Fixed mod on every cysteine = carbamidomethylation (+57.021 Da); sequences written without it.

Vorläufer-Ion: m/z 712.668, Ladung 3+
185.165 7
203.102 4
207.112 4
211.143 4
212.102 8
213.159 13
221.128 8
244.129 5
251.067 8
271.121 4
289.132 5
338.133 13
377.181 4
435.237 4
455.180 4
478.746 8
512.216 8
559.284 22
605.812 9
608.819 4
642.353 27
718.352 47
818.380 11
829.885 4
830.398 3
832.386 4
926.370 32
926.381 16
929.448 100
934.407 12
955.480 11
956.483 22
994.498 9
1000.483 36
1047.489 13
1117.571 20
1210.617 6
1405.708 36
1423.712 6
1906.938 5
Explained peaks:
  435.237 y3 +KCK
  718.352 y6 +PAD
  832.386 y7 +N
  929.448 y8 +P
  1000.483 y9 +A
  1210.617 y11 +PL
  605.812 y11(2+)
  289.132 b2 +CK
  926.381 b8
  512.216 b9(2+) +P
  271.121 b2-H2O
  455.180 b8-NH3(2+)
  211.143 internal PL
  212.102 internal NP
  244.129 internal KD
Putative IDs: {"CKDGFFGNPLAPNPADKCK": 0.90}
Chemical formula: C93H142N26O28S2 | Cleavages seen: 8 of 18 | From protein: Laminin subunit gamma-1 (LAMC1, P11047) | Organism: Homo sapiens | Residues whose order the peaks leave open: C1-K2, D3-N8, P14-D16, K17-K19

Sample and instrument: The sample comes from Homo sapiens. Sample conditions: material: kidney glomeruli (laser-microdissected, FFPE biopsy); clinical group: membranous nephropathy. Proteolysis was carried out with trypsin. Instrument | Q Exactive.